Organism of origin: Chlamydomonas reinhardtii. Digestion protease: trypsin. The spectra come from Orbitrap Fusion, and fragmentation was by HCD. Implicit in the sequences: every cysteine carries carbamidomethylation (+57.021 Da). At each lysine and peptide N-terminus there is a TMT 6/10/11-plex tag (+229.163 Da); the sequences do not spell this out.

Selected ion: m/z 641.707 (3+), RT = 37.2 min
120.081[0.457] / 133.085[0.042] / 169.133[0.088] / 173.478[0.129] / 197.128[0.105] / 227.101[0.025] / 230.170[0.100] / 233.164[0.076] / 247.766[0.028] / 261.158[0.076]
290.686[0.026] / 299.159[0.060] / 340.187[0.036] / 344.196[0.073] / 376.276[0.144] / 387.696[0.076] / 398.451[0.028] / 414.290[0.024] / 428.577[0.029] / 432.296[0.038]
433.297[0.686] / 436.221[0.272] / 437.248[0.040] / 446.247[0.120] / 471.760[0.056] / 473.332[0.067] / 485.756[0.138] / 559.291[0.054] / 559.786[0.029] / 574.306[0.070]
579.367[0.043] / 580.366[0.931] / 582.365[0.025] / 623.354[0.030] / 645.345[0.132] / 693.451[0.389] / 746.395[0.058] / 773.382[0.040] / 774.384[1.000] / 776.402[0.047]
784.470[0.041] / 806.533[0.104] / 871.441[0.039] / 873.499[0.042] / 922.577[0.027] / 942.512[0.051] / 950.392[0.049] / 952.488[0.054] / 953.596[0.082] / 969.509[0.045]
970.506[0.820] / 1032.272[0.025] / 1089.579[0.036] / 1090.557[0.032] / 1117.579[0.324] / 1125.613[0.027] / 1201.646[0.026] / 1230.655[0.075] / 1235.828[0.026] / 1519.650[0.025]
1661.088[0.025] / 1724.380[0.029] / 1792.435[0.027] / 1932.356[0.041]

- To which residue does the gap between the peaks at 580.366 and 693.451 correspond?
  It works out to 113.085, which fits leucine or isoleucine (L/I) (residue mass 113.084).

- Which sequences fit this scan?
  {"TN[Deamidated]GAAEPVFLLFGK": 0.98}

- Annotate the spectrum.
  120.081 -> immonium F, 169.133 -> PV-CO internal, 197.128 -> PV internal, 227.101 -> EP internal, 230.170 -> intact tag, 233.164 -> FL-CO internal, 261.158 -> FL internal, 290.686 -> y3^2+, 344.196 -> PVF internal, 376.276 -> y1, 433.297 -> y2, 446.247 -> b2, 574.306 -> b4, 580.366 -> y3, 645.345 -> b5, 693.451 -> y4, 774.384 -> b6, 806.533 -> y5, 871.441 -> b7, 942.512 -> a8, 952.488 -> b8-H2O, 953.596 -> y6, 970.506 -> b8, 1089.579 -> a9, 1117.579 -> b9, 1230.655 -> b10

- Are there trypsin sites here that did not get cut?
  The peptide contains none.